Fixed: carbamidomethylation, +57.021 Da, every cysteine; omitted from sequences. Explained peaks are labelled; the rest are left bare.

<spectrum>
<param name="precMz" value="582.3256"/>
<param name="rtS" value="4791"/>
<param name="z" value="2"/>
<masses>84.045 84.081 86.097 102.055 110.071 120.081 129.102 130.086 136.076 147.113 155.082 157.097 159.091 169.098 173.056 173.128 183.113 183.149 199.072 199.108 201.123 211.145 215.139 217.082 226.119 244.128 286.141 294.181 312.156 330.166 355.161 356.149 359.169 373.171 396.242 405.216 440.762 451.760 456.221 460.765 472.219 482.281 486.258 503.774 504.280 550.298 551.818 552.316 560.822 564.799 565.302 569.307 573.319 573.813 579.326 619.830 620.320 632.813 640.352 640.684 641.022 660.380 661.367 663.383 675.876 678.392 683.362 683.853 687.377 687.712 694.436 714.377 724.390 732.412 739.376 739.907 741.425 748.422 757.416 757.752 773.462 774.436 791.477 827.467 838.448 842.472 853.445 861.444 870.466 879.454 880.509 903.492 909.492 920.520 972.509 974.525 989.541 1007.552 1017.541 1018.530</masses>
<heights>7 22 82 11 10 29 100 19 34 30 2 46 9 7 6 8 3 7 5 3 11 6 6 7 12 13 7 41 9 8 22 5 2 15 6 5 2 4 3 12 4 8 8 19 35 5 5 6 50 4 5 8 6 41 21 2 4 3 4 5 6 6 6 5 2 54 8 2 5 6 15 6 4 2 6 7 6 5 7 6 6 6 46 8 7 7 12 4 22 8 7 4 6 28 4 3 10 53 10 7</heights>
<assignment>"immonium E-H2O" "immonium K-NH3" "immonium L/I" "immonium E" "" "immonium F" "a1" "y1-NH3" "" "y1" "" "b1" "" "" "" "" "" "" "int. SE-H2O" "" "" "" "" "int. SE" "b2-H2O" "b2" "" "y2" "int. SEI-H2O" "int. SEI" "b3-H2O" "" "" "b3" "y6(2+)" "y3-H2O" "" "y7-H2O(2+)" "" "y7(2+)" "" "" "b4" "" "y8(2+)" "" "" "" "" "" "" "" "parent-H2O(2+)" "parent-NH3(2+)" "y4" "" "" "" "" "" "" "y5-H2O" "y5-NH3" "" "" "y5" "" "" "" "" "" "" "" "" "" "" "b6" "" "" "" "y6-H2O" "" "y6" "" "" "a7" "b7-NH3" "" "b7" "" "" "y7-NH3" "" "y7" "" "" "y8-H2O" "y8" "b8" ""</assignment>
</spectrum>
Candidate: [Carbamyl]-LSEIVREFK, 0.99
Modifications: carbamylation on the N-terminus
Calculated mass: 1162.6346 Da
Bonds covered: 8 of 8
Stretches of unproven order: none

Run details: The sample was obtained from Homo sapiens. The sample: strain: U2OS; treatment: untreated; time: 0 h; extract: His10-SUMO-2 conjugate purification (denaturing). Protein digestion was performed with trypsin. Peptide fragmentation: HCD.